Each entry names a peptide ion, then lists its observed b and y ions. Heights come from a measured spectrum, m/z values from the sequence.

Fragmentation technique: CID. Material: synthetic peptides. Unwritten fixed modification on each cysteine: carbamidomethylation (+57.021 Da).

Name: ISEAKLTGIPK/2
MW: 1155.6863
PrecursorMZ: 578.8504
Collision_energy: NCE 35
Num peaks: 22
201.123 7 b_2
244.166 75 y_2
330.166 5 b_3
357.250 4 y_3
378.753 1 y_7(2+)
401.203 11 b_4
414.271 26 y_4
478.792 22 y_9(2+)
505.798 1 b_10(2+)
515.319 21 y_5
522.308 83 y_10(2+)
529.298 8 b_5
628.403 37 y_6
642.382 13 b_6
743.430 6 b_7
756.498 24 y_7
800.451 14 b_8
827.535 28 y_8
913.535 100 b_9
956.578 15 y_9
1010.588 3 b_10
1043.609 6 y_10

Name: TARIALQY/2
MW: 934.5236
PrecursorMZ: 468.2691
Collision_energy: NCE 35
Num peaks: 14
173.092 1 b_2
182.081 45 y_1
310.140 17 y_2
313.703 6 b_6(2+)
329.193 6 b_3
377.732 65 b_7(2+)
423.224 13 y_3
442.277 5 b_4
494.261 2 y_4
513.314 23 b_5
607.345 4 y_5
626.398 44 b_6
754.457 100 b_7
763.446 4 y_6

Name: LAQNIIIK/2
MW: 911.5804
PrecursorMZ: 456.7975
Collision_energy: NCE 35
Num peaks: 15
147.113 11 y_1
185.128 29 b_2
260.197 17 y_2
313.187 6 b_3
364.737 46 y_6(2+)
373.281 14 y_3
400.255 12 y_7(2+)
427.230 3 b_4
486.365 5 y_4
540.314 7 b_5
600.408 29 y_5
653.398 10 b_6
728.466 100 y_6
766.482 18 b_7
799.504 19 y_7

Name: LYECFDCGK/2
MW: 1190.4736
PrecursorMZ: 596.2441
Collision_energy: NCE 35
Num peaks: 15
204.134 2 y_2
277.155 25 b_2
364.165 11 y_3
406.197 8 b_3
458.170 7 y_7(2+)
479.192 11 y_4
539.702 14 y_8(2+)
566.228 5 b_4
626.260 15 y_5
713.296 4 b_5
786.291 41 y_6
828.323 7 b_6
915.333 100 y_7
988.354 2 b_7
1078.397 4 y_8